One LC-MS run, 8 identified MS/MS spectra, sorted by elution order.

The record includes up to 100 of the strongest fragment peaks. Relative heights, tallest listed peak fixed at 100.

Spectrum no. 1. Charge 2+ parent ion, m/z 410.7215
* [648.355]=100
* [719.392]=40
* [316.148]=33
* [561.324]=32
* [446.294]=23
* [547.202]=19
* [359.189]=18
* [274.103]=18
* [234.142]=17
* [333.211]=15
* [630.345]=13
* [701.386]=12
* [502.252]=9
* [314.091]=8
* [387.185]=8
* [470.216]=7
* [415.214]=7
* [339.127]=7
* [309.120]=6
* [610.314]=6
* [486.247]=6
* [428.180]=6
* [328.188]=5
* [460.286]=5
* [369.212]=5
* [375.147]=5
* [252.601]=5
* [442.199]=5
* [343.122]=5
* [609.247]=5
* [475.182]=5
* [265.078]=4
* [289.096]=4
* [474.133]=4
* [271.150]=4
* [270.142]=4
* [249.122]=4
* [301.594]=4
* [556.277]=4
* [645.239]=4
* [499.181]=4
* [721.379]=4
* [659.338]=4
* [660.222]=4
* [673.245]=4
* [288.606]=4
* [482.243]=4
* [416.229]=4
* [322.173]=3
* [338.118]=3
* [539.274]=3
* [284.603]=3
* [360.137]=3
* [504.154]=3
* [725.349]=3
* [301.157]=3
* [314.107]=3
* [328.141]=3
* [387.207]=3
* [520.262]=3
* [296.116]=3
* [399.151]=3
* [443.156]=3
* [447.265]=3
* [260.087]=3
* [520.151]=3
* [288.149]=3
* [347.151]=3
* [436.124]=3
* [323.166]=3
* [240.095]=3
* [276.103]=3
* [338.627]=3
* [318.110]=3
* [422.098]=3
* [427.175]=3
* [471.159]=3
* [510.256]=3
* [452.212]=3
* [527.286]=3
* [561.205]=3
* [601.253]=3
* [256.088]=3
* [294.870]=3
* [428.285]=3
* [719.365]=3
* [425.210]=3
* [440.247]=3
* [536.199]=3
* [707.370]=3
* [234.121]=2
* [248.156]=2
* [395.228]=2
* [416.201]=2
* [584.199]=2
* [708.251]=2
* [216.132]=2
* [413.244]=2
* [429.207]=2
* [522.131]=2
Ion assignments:
- y2-H2O, 216.132
- y2, 234.142
- int. ASD, 274.103
- int. SDL, 316.148
- y3, 333.211
- a4, 347.151
- b4, 375.147
- int. ASDL, 387.185
- int. SDLV, 415.214
- y4-H2O, 428.285
- y4, 446.294
- b5-H2O, 470.216
- y5, 561.324
- y6-H2O, 630.345
- y6, 648.355
- y7-H2O, 701.386
- y7, 719.392
Sequences that fit:
- TASDLVSK | 0.99
Molecular formula: C34H61N9O14
Matched intensity: 50%
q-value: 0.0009
Observed mass: 819.428 Da
Order not shown by the fragments: S7-K8

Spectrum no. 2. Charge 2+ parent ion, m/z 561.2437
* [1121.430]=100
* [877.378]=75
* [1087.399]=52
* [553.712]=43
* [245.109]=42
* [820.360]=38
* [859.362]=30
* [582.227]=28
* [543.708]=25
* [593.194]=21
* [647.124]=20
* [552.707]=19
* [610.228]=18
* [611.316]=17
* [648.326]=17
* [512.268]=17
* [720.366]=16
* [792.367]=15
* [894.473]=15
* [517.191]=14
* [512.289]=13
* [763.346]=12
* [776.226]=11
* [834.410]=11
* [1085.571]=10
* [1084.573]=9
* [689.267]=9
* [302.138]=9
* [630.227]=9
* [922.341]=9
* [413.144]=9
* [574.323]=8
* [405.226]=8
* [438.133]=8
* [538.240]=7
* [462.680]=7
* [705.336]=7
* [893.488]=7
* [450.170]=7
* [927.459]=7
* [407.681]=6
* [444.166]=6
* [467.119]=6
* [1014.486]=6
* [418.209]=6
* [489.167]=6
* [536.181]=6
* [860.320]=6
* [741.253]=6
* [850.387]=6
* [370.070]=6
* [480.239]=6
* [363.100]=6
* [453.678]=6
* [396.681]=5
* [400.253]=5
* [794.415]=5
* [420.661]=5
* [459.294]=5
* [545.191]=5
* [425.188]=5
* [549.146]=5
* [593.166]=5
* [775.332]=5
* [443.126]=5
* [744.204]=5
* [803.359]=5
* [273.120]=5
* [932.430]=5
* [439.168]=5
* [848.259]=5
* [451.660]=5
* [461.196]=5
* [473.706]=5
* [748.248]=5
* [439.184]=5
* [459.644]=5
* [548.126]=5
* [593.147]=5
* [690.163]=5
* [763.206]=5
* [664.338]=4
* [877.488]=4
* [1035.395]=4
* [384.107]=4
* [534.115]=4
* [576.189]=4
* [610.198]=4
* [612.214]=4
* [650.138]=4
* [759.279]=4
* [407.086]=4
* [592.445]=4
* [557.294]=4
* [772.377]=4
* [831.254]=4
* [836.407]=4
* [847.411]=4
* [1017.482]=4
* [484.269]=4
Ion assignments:
- y2, 245.109
- y3, 302.138
- int. HPIG, 405.226
- y5, 512.268
- a6, 582.227
- b6-NH3, 593.194
- b6, 610.228
- b7-H2O, 689.267
- y7, 720.366
- a8, 792.367
- b8, 820.360
- y8, 834.410
- b9-H2O, 859.362
- b9, 877.378
Sequences that fit:
- DGDNAHPIGPE | 0.98
Molecular formula: C46H68N14O19
Matched intensity: 31%
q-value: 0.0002
Observed mass: 1120.473 Da
Order not shown by the fragments: D1-D3, A5-H6, P7-I8, P10-E11

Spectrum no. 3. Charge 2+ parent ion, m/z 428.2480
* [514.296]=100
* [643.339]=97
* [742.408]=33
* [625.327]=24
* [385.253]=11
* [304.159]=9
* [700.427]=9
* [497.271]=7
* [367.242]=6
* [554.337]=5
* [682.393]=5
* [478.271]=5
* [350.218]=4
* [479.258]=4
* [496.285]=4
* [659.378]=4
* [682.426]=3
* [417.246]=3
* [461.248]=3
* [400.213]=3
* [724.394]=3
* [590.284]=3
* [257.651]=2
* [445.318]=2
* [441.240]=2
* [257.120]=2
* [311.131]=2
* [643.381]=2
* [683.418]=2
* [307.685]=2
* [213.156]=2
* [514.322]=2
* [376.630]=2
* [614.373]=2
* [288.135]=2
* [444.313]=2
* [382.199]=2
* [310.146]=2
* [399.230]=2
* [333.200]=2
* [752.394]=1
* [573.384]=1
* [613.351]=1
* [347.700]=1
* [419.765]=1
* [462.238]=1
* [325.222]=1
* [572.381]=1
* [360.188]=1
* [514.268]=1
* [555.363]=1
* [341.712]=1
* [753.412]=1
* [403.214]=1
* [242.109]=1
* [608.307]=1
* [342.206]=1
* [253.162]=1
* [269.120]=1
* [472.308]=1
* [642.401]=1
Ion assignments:
- b2, 213.156
- y4 2+, 257.651
- y2, 304.159
- b3, 342.206
- int. PLR, 367.242
- y3-H2O, 399.230
- y3-NH3, 400.213
- y3, 417.246
- y4-H2O, 496.285
- y4-NH3, 497.271
- y4, 514.296
- y5-H2O, 625.327
- y5, 643.339
- y6-H2O, 724.394
- y6, 742.408
Sequences that fit:
- LVEPLRE | 0.99
Molecular formula: C38H66N10O12
Matched intensity: 73%
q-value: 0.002
Observed mass: 854.481 Da
Order not shown by the fragments: R6-E7

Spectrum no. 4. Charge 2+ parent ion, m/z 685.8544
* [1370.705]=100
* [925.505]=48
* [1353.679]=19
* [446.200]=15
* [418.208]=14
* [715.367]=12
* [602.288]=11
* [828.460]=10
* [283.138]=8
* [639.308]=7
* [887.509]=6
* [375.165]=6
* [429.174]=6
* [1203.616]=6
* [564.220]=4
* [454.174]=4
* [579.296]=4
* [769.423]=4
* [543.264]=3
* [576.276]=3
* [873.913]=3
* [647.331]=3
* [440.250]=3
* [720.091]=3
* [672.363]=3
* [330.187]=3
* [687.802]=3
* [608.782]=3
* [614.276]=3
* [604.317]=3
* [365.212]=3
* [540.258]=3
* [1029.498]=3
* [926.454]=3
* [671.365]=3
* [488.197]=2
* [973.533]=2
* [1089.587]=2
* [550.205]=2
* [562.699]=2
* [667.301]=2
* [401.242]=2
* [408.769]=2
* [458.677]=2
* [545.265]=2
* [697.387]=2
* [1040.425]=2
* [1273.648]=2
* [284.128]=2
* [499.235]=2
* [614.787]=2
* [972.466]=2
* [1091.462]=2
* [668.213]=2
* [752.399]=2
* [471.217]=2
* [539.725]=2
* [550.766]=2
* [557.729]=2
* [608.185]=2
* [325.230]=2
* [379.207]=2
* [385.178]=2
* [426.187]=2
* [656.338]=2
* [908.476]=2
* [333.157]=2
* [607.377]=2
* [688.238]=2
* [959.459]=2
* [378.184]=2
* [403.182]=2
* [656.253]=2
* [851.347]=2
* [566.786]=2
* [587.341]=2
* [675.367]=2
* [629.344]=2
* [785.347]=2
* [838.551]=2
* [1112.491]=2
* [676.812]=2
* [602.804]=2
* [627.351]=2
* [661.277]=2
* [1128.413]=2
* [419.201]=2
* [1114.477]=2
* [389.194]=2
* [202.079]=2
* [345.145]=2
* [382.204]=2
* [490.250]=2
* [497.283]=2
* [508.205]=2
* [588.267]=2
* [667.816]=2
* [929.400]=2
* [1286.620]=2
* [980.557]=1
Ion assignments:
- b3, 283.138
- int. NYP, 375.165
- a4, 418.208
- b4-NH3, 429.174
- b4, 446.200
- y6, 602.288
- b6-NH3, 639.308
- b6, 656.338
- y7, 715.367
- b7-NH3, 752.399
- b7, 769.423
- y8, 828.460
- y9-NH3, 908.476
- y9, 925.505
- y12, 1273.648
- prec, 1370.705
Sequences that fit:
- PANYPILSDAPGR | 0.99
Molecular formula: C61H95N17O19
Matched intensity: 55%
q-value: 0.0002
Observed mass: 1369.694 Da
Order not shown by the fragments: A2-N3, S8-R13

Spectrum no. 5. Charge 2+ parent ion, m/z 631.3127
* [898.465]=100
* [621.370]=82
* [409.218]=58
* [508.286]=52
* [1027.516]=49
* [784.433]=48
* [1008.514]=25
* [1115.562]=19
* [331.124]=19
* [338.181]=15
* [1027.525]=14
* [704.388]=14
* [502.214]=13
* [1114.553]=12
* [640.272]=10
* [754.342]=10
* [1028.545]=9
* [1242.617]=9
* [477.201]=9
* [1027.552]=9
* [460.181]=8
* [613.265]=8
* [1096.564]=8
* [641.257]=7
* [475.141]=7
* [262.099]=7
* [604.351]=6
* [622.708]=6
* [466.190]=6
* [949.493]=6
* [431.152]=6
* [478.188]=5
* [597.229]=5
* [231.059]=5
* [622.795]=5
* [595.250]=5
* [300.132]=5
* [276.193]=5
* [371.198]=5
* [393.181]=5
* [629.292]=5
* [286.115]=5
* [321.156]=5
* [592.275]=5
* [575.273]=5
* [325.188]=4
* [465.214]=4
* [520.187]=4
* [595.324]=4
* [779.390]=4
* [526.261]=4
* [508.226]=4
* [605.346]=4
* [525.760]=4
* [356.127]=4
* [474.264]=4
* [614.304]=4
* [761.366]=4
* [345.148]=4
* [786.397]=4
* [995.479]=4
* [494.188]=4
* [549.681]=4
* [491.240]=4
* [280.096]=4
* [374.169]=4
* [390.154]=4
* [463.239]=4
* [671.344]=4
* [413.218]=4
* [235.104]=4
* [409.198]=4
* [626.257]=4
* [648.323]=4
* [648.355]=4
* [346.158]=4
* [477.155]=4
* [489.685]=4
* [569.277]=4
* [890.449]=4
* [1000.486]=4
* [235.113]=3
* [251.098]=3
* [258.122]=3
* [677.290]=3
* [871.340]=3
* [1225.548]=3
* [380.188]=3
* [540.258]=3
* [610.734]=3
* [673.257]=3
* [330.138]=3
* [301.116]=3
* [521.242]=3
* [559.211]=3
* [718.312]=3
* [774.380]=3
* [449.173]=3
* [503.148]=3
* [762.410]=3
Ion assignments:
- b2, 235.104
- y2-NH3, 321.156
- int. SQ(deam)N, 331.124
- y2, 338.181
- y3, 409.218
- b4-H2O, 460.181
- b4, 478.188
- int. SQ(deam)NY, 494.188
- y4, 508.286
- y5-NH3, 604.351
- y5, 621.370
- prec-NH3 2+, 622.795
- b5, 641.257
- b6, 754.342
- y6, 784.433
- y7, 898.465
- y8, 1027.525
- y9-H2O, 1096.564
- y9, 1114.553
Sequences that fit:
- FSQ(deam)NYLVAYR | 0.95
Molecular formula: C59H84N14O17
Matched intensity: 50%
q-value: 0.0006
Observed mass: 1260.611 Da
Order not shown by the fragments: Y9-R10

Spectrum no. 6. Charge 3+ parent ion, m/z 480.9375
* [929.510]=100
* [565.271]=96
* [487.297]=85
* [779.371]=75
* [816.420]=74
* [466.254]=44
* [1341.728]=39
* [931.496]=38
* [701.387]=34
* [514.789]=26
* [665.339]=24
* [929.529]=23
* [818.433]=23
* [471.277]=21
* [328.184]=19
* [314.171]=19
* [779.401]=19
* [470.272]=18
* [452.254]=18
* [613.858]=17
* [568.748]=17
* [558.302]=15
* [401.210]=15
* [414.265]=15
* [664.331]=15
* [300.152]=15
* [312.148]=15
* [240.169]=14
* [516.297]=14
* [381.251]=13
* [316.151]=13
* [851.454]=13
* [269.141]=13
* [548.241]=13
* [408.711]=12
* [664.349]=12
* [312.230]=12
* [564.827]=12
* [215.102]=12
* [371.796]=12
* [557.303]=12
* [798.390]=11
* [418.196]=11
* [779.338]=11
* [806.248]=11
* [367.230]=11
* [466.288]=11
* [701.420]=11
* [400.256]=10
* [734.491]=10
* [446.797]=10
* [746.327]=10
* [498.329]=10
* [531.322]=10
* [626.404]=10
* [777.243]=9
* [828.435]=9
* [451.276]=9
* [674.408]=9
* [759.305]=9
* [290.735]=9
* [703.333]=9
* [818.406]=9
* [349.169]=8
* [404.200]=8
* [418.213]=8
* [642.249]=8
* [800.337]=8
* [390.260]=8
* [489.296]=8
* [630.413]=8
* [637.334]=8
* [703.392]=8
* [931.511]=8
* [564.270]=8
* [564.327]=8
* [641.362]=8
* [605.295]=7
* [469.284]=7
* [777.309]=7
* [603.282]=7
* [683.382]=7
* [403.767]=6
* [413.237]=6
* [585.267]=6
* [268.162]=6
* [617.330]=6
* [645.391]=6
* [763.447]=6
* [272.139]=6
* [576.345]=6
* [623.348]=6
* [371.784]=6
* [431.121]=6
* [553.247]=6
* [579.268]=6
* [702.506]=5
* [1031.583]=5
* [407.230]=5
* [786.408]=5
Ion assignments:
- b2, 215.102
- int. VVL, 312.230
- b3, 314.171
- int. VLD, 328.184
- y7 2+, 408.711
- b4, 413.237
- y4-H2O, 469.284
- y4-NH3, 470.272
- y4, 487.297
- y9 2+, 514.789
- y10 2+, 564.327
- y11 2+, 613.858
- y6-H2O, 683.382
- y6, 701.387
- y7, 816.420
- y8, 929.510
- y12, 1341.728
Sequences that fit:
- VDVVVLDVDPSKR | 0.99
Molecular formula: C63H109N17O21
Matched intensity: 32%
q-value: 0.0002
Observed mass: 1439.791 Da
Order not shown by the fragments: V8-D9, P10-R13

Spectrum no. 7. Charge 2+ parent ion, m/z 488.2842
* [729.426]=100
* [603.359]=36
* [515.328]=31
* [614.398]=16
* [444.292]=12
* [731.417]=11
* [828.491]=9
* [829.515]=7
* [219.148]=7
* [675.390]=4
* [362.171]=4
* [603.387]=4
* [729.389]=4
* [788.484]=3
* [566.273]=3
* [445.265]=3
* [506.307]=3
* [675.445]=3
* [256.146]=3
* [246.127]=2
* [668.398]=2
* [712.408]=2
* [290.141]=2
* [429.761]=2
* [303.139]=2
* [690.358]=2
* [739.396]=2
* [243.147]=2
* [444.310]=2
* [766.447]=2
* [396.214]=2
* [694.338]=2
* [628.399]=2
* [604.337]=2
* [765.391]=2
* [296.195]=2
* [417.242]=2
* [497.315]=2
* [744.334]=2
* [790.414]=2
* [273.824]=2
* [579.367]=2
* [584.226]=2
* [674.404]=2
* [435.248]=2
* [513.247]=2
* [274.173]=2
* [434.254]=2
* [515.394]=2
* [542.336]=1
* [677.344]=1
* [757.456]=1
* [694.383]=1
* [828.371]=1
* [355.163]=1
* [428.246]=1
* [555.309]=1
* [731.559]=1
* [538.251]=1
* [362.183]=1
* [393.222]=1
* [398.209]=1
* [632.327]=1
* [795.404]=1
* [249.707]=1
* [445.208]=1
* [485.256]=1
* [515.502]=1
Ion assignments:
- a2, 219.148
- b3, 362.171
- y4, 444.292
- y5, 515.328
- y6, 614.398
- y7, 729.426
- y8, 828.491
Sequences that fit:
- FVDVAGLVR | 0.99
Molecular formula: C45H74N12O12
Matched intensity: 52%
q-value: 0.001
Observed mass: 974.554 Da
Order not shown by the fragments: G6-R9

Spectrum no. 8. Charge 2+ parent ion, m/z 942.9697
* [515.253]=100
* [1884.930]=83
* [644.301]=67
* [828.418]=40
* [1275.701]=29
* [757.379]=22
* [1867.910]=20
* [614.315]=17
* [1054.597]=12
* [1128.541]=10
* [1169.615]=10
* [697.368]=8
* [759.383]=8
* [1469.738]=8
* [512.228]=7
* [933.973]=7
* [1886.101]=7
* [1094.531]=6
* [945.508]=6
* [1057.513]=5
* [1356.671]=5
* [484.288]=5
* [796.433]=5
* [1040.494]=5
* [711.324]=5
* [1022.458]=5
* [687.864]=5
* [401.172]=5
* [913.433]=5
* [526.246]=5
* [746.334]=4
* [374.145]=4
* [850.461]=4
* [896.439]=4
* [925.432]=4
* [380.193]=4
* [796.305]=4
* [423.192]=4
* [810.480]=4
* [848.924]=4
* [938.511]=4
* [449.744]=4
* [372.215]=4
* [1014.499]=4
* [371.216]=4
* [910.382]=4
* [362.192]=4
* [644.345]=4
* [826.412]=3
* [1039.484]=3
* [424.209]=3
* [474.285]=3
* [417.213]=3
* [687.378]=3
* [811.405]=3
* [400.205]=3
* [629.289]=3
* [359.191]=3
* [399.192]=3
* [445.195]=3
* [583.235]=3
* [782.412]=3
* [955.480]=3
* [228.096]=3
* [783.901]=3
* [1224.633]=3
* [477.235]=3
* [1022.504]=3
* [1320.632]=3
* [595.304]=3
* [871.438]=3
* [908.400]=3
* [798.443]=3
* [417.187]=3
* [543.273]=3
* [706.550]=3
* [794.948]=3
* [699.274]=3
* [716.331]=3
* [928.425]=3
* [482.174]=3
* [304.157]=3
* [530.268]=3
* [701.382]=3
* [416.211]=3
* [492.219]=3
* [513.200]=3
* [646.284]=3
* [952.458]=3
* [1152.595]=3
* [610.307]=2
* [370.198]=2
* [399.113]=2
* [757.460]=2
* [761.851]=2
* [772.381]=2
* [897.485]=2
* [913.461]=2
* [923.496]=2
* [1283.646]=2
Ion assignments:
- y2, 304.157
- int. SASL, 359.191
- y3-NH3, 401.172
- b5, 416.211
- y4, 515.253
- y5, 644.301
- b8, 716.331
- y6, 757.379
- y7-NH3, 811.405
- y15-H2O 2+, 826.412
- y7, 828.418
- y8-H2O, 923.496
- prec-H2O 2+, 933.973
- b11-NH3, 1040.494
- y9, 1054.597
- b11, 1057.513
- b12, 1128.541
- y10-NH3, 1152.595
- y10, 1169.615
- b13-NH3, 1224.633
- y13, 1469.738
- prec, 1884.930
Sequences that fit:
- GSASLNGEDLLALEPNER | 0.85
Molecular formula: C78H129N23O31
Matched intensity: 54%
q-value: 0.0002
Observed mass: 1883.925 Da
Order not shown by the fragments: G1-L5, N6-E8, P15-N16, E17-R18

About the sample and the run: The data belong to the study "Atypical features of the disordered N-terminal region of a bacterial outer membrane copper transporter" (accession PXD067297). Species sampled: Caulobacter vibrioides NA1000. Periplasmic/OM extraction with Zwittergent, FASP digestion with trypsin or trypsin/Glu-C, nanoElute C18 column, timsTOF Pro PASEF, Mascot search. Recorded for this sample: strain: NA1000; medium: PYE. Digestion: trypsin. Spectra were acquired on timsTOF Pro.